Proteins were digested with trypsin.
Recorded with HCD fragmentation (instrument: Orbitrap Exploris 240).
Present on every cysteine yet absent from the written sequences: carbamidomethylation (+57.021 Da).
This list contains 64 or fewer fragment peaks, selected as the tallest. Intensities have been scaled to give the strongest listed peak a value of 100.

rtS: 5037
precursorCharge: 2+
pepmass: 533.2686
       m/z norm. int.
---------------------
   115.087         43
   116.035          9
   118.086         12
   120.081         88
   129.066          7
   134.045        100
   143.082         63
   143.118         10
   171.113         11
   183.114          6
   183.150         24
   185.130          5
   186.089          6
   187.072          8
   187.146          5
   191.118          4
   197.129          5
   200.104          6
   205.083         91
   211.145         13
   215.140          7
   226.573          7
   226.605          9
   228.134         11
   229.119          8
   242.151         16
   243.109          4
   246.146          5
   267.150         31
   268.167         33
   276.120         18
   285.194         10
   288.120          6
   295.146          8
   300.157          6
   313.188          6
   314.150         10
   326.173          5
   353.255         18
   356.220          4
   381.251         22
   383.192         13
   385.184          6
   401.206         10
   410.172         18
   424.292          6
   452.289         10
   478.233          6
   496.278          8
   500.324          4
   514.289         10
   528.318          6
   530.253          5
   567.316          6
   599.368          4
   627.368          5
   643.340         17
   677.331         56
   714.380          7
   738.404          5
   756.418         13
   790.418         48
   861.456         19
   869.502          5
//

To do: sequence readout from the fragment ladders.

Since the precursor at m/z 533.2686 has charge 2+, its neutral mass is 1064.523 Da.

y ions: C-terminus first, starting mass water plus a proton (19.018):
y1 134.045: +115.027 = D
y2 205.083: +71.038 = A
y3 276.120: +71.037 = A
Last y -> MH+ (whole peptide): 789.41 = unidentified residues

We read the b series from the N-terminus, starting from a proton (1.007):
b2 295.146: +294.139 = tentatively F + F
b3 410.172: +115.026 = D
b 677.331: +267.159 = unidentified residues
b 790.418: +113.087 = L/I
b 861.456: +71.038 = A
The last b ion falls 186.06 short of MH+ minus water, which corresponds to a gap that could be W, or A + D, or E + G

Reading, N- to C-terminus: (294.139 Da)D(267.159 Da)LAAD (unresolved stretches are given as masses). L stands for leucine or isoleucine, which have the same mass.

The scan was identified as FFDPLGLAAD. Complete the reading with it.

294.139: FF, 294.137 by calculation
267.159: PLG, 267.158 by calculation
Total: 1064.518 Da calculated, 1064.523 Da from the precursor.

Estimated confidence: confident
Peaks accounted for: 115.087 AA-CO internal, 116.035 y1-H2O, 120.081 F immonium, 134.045 y1, 143.082 AA internal, 143.118 LG-CO internal, 171.113 LG internal, 183.150 PL-CO internal, 185.130 LA internal, 187.072 y2-H2O, 205.083 y2, 211.145 PL internal, 242.151 GLA internal, 267.150 a2, 268.167 PLG internal, 276.120 y3, 295.146 b2, 313.188 GLAA internal, 326.173 DPL internal, 381.251 PLGL internal, 383.192 DPLG internal, 410.172 b3, 452.289 PLGLA internal, 677.331 b6, 790.418 b7, 861.456 b8